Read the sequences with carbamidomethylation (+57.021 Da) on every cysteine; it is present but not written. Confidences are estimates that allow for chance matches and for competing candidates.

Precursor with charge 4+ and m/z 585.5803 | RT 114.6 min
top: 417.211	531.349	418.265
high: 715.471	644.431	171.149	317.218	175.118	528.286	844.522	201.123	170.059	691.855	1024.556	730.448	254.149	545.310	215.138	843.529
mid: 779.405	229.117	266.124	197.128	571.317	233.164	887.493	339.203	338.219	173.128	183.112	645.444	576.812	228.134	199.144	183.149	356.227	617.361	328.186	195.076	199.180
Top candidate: KLNPTYAVHQTELEAILTGLK
Posterior probability: 0.99
Elemental formula: C106H175N27O32 | Error: +1.0 ppm | Intensity explained: 50% | Source protein: RNase H type-1 domain-containing protein (C6T2R5) | Position in protein: 123-143 | Species: Glycine max | Observed mass: 2338.292 Da | Order not shown by the fragments: K1-N3, P4-V8, T11-E12, L13-E14, G19-K21
Fragment matches: internal LT-H2O = 197.13; y4-NH3²⁺ = 201.12; internal LT = 215.14; internal LN = 228.13; internal HQ = 266.12; y3 = 317.22; b3-H2O = 338.22; b3-NH3 = 339.20; b3 = 356.23; y4 = 418.27; y5 = 531.35; b10²⁺ = 576.81; y6 = 644.43; b12²⁺ = 691.86; y7 = 715.47; b8 = 887.49; b9 = 1024.56

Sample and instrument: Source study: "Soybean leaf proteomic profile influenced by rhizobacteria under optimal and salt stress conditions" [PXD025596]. Material from Glycine max was analysed. Sample conditions: material: leaf; setting: growth chamber, vermiculite; time: 28 days after planting. For digestion, trypsin was used. Which instrument? Q Exactive HF.